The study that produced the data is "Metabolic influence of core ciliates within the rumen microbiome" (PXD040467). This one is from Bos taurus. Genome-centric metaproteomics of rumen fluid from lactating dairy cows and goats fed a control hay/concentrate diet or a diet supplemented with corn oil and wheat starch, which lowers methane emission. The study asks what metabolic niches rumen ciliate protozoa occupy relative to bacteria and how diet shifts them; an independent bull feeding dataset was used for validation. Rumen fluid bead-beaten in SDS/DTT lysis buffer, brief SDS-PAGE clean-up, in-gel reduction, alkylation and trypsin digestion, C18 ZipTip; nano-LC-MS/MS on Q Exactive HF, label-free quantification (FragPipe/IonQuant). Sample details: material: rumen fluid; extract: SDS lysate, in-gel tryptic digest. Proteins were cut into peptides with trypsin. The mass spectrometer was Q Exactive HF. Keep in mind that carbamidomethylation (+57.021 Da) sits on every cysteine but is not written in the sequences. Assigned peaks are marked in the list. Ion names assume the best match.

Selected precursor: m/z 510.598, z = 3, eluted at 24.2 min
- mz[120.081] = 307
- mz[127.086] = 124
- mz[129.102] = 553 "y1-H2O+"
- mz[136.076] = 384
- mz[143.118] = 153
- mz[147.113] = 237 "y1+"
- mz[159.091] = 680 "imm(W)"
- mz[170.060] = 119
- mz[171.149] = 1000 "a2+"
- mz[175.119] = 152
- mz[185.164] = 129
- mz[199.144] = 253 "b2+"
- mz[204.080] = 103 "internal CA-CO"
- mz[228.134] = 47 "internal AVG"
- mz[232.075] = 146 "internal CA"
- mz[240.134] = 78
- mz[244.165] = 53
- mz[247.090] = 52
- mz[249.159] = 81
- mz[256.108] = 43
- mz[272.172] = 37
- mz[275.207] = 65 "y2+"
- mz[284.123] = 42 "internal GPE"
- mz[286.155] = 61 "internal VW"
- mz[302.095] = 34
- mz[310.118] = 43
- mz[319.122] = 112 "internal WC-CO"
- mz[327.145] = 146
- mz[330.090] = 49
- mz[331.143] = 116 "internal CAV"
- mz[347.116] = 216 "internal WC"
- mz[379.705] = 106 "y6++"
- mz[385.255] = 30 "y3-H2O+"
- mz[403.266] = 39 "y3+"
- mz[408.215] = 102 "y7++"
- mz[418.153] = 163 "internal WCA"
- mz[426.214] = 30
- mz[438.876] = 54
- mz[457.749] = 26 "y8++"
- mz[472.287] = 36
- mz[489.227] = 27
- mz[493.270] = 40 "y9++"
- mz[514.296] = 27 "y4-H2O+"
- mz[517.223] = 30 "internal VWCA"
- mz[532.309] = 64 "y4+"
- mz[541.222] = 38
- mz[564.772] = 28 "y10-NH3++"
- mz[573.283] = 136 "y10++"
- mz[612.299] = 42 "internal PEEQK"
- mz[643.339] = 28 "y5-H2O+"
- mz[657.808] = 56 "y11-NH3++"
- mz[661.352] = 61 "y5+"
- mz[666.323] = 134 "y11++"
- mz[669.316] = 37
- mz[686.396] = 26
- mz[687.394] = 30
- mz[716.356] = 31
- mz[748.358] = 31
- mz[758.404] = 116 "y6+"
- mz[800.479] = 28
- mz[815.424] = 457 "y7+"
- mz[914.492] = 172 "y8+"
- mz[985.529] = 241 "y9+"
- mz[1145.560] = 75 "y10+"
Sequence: VVWCAVGPEEQKK (0.99)
Modifications: only the fixed ones; Calculated mass: 1528.7708 Da; Matched intensity: 71%; Backbone bonds with an ion: 11 of 12; Observed mass: 1528.772 Da; Residues whose order the peaks leave open: none